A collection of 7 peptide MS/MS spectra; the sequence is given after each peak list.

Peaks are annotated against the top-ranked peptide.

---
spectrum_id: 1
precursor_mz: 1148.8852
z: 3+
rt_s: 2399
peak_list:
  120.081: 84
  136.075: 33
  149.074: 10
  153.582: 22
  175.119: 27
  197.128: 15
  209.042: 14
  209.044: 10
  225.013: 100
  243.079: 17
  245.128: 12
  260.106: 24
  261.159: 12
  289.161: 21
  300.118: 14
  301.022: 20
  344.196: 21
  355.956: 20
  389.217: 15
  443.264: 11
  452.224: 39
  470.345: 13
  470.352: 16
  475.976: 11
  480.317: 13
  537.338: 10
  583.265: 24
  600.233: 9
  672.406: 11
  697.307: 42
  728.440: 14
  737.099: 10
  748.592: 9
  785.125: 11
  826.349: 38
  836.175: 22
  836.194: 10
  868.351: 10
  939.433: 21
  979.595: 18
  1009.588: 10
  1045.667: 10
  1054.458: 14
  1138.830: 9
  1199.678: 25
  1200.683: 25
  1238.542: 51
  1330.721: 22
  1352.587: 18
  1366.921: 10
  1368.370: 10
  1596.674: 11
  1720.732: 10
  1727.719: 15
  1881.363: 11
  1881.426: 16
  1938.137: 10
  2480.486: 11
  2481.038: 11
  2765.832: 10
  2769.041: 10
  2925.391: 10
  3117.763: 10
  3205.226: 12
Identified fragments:
* 120.081 = Imm-F
* 136.075 = Imm-Y
* 175.119 = y1
* 197.128 = int(PV)
* 245.128 = b2
* 260.106 = int(QM)
* 261.159 = int(FL)
* 289.161 = y2
* 300.118 = int(PSD)
* 344.196 = b3
* 389.217 = int(FLQ)
* 443.264 = b4
* 452.224 = y3
* 480.317 = int(PILGV)
* 583.265 = y4
* 697.307 = y5
* 826.349 = y6
* 939.433 = y7
* 979.595 = b10
* 1054.458 = y8
* 1199.678 = b12
* 1200.683 = b12 isotope
* 1238.542 = y10
* 1330.721 = b13
* 1352.587 = y11
Assignment: FPVVGPILGVYGMFLQMQDNPSDIENMYNR
Match confidence: 99%
Modified residues: none | Molecular formula: C155H234N38O45S3 | Bond coverage: 16 of 29 | Taxon: Kuenenia stuttgartiensis

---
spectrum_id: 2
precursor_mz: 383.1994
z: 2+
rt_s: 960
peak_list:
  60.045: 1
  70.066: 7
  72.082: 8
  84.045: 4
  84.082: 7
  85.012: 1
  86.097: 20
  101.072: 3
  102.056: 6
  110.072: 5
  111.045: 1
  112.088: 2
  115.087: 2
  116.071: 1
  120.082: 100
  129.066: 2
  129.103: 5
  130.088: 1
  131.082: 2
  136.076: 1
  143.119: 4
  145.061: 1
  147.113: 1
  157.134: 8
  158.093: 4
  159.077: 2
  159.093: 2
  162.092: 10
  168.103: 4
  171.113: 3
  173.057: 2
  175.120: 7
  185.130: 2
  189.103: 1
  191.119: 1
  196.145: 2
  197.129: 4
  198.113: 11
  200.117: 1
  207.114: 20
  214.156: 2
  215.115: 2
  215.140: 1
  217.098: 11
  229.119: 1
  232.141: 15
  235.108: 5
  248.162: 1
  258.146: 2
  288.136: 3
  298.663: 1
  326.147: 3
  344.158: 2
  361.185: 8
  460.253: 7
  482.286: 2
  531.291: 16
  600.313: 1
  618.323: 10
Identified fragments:
* 60.045 = Imm-S
* 72.082 = Imm-V
* 84.045 = Imm-E-H2O
* 102.056 = Imm-E
* 112.088 = Imm-R-NH3
* 120.082 = Imm-F
* 131.082 = int(SA-CO)
* 143.119 = int(AV-CO)
* 158.093 = y1-NH3
* 159.077 = int(SA)
* 171.113 = int(AV)
* 175.120 = y1
* 207.114 = a2
* 215.115 = y2-NH3
* 217.098 = b2-H2O
* 229.119 = int(VE)
* 232.141 = y2
* 235.108 = b2
* 258.146 = int(SAV)
* 288.136 = b3-H2O
* 344.158 = y3-NH3
* 361.185 = y3
* 460.253 = y4
* 531.291 = y5
* 600.313 = y6-H2O
* 618.323 = y6
Assignment: FSAVEGR
Match confidence: 99%
Modified residues: none | Molecular formula: C33H52N10O11 | Bond coverage: 6 of 6 | Taxon: Kuenenia stuttgartiensis

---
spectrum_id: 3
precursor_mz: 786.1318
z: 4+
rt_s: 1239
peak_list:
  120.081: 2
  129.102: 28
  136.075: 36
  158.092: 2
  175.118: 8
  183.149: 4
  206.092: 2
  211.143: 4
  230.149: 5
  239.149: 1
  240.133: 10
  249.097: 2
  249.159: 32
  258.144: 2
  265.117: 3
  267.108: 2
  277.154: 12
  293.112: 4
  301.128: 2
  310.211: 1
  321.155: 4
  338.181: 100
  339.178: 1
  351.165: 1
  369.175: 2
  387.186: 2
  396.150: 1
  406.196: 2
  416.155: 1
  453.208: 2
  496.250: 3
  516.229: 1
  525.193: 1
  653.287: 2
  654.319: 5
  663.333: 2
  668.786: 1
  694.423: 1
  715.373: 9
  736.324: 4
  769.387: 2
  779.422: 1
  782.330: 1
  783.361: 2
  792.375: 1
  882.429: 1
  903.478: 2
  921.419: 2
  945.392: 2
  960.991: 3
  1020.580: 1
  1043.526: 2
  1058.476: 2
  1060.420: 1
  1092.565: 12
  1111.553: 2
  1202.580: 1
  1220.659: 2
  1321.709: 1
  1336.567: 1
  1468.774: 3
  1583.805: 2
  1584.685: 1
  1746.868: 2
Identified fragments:
* 120.081 = Imm-F
* 136.075 = Imm-Y
* 158.092 = y1-NH3
* 175.118 = y1
* 183.149 = int(PL-CO)
* 211.143 = int(PL)
* 230.149 = int(TK)
* 240.133 = int(EK-H2O)
* 249.097 = int(EH-H2O)
* 249.159 = a2
* 258.144 = int(EK)
* 265.117 = int(YE-CO)
* 267.108 = int(EH)
* 277.154 = b2
* 293.112 = int(YE)
* 301.128 = int(HY)
* 310.211 = int(PLV)
* 321.155 = y2-NH3
* 338.181 = y2
* 369.175 = int(EKE-H2O)
* 387.186 = int(EKE)
* 396.150 = int(EEH)
* 406.196 = b3
* 416.155 = int(HYD)
* 453.208 = y3
* 496.250 = y8^2
* 516.229 = int(EKEE)
* 525.193 = int(EEEH)
* 663.333 = b5
* 668.786 = b10^2
* 694.423 = int(PLVEVR)
* 715.373 = y12^2
* 736.324 = y6
* 779.422 = y13^2
* 792.375 = b6
* 903.478 = y15^2
* 921.419 = b7
* 960.991 = y16^2
* 1058.476 = b8
* 1202.580 = y10-NH3
* 1336.567 = b10
* 1584.685 = b12
Assignment: IYEKEEEHYDFTKPLVEVRPGEDYR
Match confidence: 99%
Modified residues: none | Molecular formula: C142H209N35O46 | Bond coverage: 15 of 24 | Taxon: Kuenenia stuttgartiensis

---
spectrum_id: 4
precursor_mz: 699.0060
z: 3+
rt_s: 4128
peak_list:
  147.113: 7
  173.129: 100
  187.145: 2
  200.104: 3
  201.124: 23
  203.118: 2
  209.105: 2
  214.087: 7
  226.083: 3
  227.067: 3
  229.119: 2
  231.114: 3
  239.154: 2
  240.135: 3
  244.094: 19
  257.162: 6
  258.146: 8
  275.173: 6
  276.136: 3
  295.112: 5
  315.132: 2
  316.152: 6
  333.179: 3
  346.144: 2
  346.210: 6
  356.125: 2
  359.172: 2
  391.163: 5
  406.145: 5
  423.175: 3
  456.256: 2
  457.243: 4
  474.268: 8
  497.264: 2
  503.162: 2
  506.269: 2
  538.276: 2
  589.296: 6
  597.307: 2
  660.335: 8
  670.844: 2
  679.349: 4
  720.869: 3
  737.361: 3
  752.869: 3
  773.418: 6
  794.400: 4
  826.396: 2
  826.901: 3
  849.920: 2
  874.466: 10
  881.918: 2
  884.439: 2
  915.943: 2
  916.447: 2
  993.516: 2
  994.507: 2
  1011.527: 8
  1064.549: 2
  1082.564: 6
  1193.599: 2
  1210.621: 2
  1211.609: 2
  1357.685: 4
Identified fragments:
* 147.113 = y1
* 173.129 = a2
* 200.104 = int(QA)
* 201.124 = b2
* 209.105 = int(AH)
* 229.119 = int(LD)
* 244.094 = int(DQ)
* 257.162 = y2-H2O
* 258.146 = y2-NH3
* 275.173 = y2
* 276.136 = int(QF)
* 295.112 = int(FM[Oxidation])
* 315.132 = int(ADQ)
* 316.152 = b3
* 346.210 = y3
* 391.163 = int(DQF)
* 423.175 = int(QFM[Oxidation])
* 456.256 = y4-H2O
* 457.243 = y4-NH3
* 474.268 = y4
* 497.264 = y9-H2O^2
* 506.269 = y9^2
* 589.296 = y5
* 597.307 = y11-NH3^2
* 660.335 = y6
* 679.349 = y12^2
* 720.869 = y13-CH4SO^2
* 752.869 = y13^2
* 773.418 = y7
* 794.400 = y14-CH4SO^2
* 826.396 = y14^2
* 826.901 = y14^2 isotope
* 874.466 = y8
* 881.918 = y15-NH3^2
* 993.516 = y9-H2O
* 994.507 = y9-NH3
* 1011.527 = y9
* 1064.549 = y10-H2O
* 1082.564 = y10
* 1193.599 = y11-NH3
* 1210.621 = y11
* 1357.685 = y12
Assignment: SLDQFM[Oxidation]FQAHTLADQAQK
Match confidence: 99%
Modified residues: oxidation on M6 | Molecular formula: C91H139N25O30S | Bond coverage: 16 of 17 | Taxon: Kuenenia stuttgartiensis

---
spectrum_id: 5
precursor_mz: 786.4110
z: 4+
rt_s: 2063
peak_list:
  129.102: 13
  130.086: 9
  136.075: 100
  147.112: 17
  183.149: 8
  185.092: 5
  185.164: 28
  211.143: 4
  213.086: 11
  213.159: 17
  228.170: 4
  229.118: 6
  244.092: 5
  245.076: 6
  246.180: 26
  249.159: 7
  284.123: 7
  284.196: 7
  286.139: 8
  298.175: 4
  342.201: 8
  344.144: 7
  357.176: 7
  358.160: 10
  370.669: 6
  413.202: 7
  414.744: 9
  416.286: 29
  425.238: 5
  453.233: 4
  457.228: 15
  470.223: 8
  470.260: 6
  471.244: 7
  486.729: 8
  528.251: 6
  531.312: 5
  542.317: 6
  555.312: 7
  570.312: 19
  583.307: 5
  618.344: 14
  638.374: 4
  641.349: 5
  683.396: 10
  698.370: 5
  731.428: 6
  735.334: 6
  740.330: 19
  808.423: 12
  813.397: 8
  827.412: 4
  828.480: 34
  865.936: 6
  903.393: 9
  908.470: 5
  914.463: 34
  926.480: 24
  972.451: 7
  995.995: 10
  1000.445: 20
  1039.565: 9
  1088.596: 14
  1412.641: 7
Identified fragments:
* 129.102 = y1-H2O
* 130.086 = y1-NH3
* 136.075 = Imm-Y
* 147.112 = y1
* 183.149 = int(PL-CO)
* 185.092 = int(PD-CO)
* 185.164 = a2
* 211.143 = int(PL)
* 213.086 = int(PD)
* 213.159 = b2
* 228.170 = y2-H2O
* 229.118 = int(VE)
* 244.092 = int(ADG)
* 245.076 = int(ED)
* 246.180 = y2
* 284.123 = int(PDA)
* 284.196 = int(GLL)
* 286.139 = int(DGL)
* 298.175 = int(PLS)
* 342.201 = b3
* 344.144 = int(VED)
* 357.176 = int(IADG)
* 358.160 = int(EDL)
* 413.202 = int(PLSD)
* 414.744 = y8^2
* 416.286 = y4
* 457.228 = b4
* 470.223 = int(PLSDG)
* 471.244 = int(EDLI)
* 531.312 = y5
* 542.317 = a5
* 570.312 = b5
* 583.307 = int(PLSDGI)
* 618.344 = y6
* 683.396 = b6
* 731.428 = y7
* 808.423 = y15^2
* 828.480 = y8
* 865.936 = y16^2
* 908.470 = b9-H2O
* 914.463 = y17^2
* 926.480 = b9
* 995.995 = y18^2
* 1039.565 = b10
* 1088.596 = y10
Assignment: IVEDLIADGLLYPDAANRDPYPLSDGIVK
Match confidence: 99%
Modified residues: none | Molecular formula: C142H224N34O46 | Bond coverage: 19 of 28 | Taxon: Kuenenia stuttgartiensis

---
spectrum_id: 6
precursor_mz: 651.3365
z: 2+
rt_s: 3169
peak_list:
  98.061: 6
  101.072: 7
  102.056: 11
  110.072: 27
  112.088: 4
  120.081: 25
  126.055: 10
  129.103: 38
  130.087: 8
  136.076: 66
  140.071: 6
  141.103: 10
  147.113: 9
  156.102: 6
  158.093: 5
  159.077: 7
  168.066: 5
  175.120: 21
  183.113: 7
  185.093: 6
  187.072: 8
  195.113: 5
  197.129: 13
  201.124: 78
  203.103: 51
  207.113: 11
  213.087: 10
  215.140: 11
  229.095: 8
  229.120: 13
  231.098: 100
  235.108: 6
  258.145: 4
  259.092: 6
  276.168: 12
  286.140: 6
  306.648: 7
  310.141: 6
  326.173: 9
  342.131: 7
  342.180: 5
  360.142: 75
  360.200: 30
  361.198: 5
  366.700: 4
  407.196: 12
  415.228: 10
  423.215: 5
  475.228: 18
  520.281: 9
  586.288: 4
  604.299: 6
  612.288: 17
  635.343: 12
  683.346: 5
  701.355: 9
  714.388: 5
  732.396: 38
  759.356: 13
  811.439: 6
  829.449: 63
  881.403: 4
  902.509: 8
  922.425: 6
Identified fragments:
* 102.056 = Imm-E
* 129.103 = y1-H2O
* 130.087 = y1-NH3
* 136.076 = Imm-Y
* 147.113 = y1
* 195.113 = int(PP)
* 201.124 = int(DL-CO)
* 203.103 = a2
* 213.087 = b2-H2O
* 229.120 = int(DL)
* 231.098 = b2
* 259.092 = int(EE)
* 310.141 = int(PPD)
* 326.173 = int(PDL)
* 342.131 = b3-H2O
* 360.142 = b3
* 366.700 = y6^2
* 407.196 = int(PPPD)
* 415.228 = y7^2
* 520.281 = y4-H2O
* 586.288 = int(PPDLY)
* 635.343 = y5
* 683.346 = int(PPPDLY)
* 714.388 = y6-H2O
* 732.396 = y6
* 811.439 = y7-H2O
* 829.449 = y7
Assignment: TEEIPPPDLYK
Match confidence: 99%
Modified residues: none | Molecular formula: C60H92N12O20 | Bond coverage: 6 of 10 | Taxon: Kuenenia stuttgartiensis

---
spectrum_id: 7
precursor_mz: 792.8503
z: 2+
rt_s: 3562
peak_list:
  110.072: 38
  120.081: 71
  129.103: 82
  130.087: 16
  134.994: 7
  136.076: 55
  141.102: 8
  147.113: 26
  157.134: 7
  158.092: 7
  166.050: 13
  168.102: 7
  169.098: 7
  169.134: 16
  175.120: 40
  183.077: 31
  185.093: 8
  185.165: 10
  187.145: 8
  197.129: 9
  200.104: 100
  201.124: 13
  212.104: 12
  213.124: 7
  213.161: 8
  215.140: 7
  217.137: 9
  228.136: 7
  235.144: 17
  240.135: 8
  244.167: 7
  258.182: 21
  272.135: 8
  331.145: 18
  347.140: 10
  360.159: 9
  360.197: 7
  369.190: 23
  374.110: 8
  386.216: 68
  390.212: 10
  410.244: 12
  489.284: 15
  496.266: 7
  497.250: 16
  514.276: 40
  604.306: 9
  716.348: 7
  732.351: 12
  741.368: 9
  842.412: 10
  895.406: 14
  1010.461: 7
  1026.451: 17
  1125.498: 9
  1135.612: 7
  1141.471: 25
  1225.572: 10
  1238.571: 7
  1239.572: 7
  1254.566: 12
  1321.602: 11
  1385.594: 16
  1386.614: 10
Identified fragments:
* 136.076 = Imm-Y
* 158.092 = y1-NH3
* 175.120 = y1
* 183.077 = b2-NH3
* 200.104 = b2
* 212.104 = int(PN)
* 272.135 = y2-NH3
* 331.145 = b3
* 360.159 = int(MLD)
* 369.190 = y3-NH3
* 386.216 = y3
* 496.266 = y4-H2O
* 497.250 = y4-NH3
* 514.276 = y4
* 716.348 = y5
* 1026.451 = y7
* 1141.471 = y8
* 1254.566 = y9
* 1321.602 = y10-CH4SO
* 1385.594 = y10
Assignment: AQMLDM[Oxidation]YW[Oxidation]QPNR
Match confidence: 95%
Modified residues: oxidation on M6 and oxidation on W8 | Molecular formula: C68H101N19O21S2 | Bond coverage: 8 of 11 | Taxon: Kuenenia stuttgartiensis

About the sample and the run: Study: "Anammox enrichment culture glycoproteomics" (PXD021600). The study's record names Candidatus Kuenenia stuttgartensis and Candidatus Brocadia sapporoensis. Proteins were subjected to digestion with trypsin. Instrument = Q Exactive; fragmentation = HCD.